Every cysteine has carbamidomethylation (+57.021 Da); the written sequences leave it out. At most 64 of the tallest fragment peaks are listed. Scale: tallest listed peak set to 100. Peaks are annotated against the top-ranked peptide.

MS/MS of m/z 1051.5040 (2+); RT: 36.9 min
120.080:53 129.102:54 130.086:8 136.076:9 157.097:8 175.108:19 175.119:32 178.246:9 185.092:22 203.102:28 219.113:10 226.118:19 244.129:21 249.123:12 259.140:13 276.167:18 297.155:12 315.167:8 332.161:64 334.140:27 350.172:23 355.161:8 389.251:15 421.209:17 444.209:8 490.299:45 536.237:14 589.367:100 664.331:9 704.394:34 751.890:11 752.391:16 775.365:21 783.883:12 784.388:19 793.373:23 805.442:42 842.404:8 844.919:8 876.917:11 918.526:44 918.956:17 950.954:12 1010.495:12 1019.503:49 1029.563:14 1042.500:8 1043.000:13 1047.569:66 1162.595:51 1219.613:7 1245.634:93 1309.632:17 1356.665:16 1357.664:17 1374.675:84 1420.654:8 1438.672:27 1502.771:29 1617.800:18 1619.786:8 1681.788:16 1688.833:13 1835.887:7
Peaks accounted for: 175.119 = y1 +R, 276.167 = y2 +T, 389.251 = y3 +I, 490.299 = y4 +T, 589.367 = y5 +V, 704.394 = y6 +D, 805.442 = y7 +T, 918.526 = y8 +L, 1047.569 = y9 +E, 1162.595 = y10 +D, 1309.632 = y11 +M[+15.9949], 1438.672 = y12 +E, 783.883 = y13^2+ +K, 1681.788 = y14 +D, 876.917 = y15^2+ +A, 203.102 = b2 +TT, 350.172 = b3 +F, 421.209 = b4 +A, 536.237 = b5 +D, 664.331 = b6 +K, 793.373 = b7 +E, 259.140 = y2-NH3, 1029.563 = y9-H2O, 1245.634 = y11-CH4SO, 1374.675 = y12-CH4SO, 1420.654 = y12-H2O, 1502.771 = y13-CH4SO, 751.890 = y13-CH4SO^2+, 1617.800 = y14-CH4SO, 1688.833 = y15-CH4SO, 844.919 = y15-CH4SO^2+, 185.092 = b2-H2O, 332.161 = b3-H2O, 775.365 = b7-H2O, 175.108 = a2, 1019.503 = precursor-CH4SO^2+, 1042.500 = precursor-H2O^2+, 219.113 = internal-FA, 244.129 = internal-DK, 249.123 = internal-TF, 315.167 = internal-ADK, 334.140 = internal-FAD, 444.209 = internal-ADKE, 120.080 = imm F, 752.391 = y13-CH4SO^2+ isotope, 784.388 = y13^2+ isotope, 1043.000 = precursor-H2O^2+ isotope
Best match: TTFADKEM[+15.9949]DELTDVTITR (prob. 99%)
Modified residues: oxidation on M8
Calculated mass: 2100.9885 Da
Error: +2.3 ppm
Intensity explained: 85%
Bond coverage: 16 of 17
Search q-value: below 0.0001
Precursor neutral mass: 2100.993 Da
Residues the ladder does not order: none

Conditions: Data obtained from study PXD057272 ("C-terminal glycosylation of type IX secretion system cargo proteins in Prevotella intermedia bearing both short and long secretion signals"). Species: Prevotella intermedia ATCC 25611 = DSM 20706. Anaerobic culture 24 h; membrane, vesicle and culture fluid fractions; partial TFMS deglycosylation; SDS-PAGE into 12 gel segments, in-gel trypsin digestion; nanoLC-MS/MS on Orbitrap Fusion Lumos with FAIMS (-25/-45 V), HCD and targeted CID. Conditions of this sample: strain: ATCC 25611; medium: brain-heart infusion and tryptic soy broth with hemin, vitamin K and cysteine; time: 24 h growth. Protein digestion was performed with trypsin. What were the spectra measured on? Orbitrap Fusion Lumos.